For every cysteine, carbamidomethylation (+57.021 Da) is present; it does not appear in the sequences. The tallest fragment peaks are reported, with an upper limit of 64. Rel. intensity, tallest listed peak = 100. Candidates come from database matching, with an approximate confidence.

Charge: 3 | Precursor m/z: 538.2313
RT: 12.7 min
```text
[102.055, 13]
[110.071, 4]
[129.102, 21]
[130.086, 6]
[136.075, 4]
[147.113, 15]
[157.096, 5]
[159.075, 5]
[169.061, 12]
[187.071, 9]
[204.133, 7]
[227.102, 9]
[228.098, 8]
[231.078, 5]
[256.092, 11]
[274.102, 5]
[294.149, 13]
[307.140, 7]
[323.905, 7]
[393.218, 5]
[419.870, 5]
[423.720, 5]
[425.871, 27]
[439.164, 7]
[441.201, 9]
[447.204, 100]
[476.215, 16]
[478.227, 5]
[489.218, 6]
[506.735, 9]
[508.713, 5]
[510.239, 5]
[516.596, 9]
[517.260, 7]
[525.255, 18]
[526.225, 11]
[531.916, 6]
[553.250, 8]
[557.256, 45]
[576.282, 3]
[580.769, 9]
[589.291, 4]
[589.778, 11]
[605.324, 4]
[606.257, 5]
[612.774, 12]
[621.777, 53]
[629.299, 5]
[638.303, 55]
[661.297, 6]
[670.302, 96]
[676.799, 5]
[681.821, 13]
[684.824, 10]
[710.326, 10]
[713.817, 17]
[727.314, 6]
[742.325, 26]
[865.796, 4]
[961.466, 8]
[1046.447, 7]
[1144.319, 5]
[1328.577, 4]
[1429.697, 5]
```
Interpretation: EGSPETRESSCVM[Oxidation]K, strong
Modifications: oxidation on M13 | Calculated mass: 1611.6869 Da | Intensity explained: 72% | Organism: Homo sapiens | Measured neutral mass: 1611.672 Da
Explained peaks: 447.204 y11+++; 670.302 y11++; 638.303 y11-CH4SO++; 621.777 y10++; 557.256 y9++; 742.325 y13++; 129.102 y1-H2O; 525.255 y9-CH4SO++; 713.817 y12++; 476.215 y12+++; 147.113 y1; 102.055 a1; 681.821 y12-CH4SO++; 294.149 y2; 169.061 b2-H2O; 612.774 y10-H2O++; 589.778 y10-CH4SO++; 256.092 b3-H2O; 506.735 y8++; 187.071 b2; 227.102 internal-PE; 553.250 y4; 130.086 y1-NH3; 727.314 y6; 661.297 y11-H2O++; 274.102 b3; 159.075 a2; 393.218 y3; 576.282 y5-CH4SO

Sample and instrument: The sample derives from Homo sapiens. MS/MS fragmentation: HCD.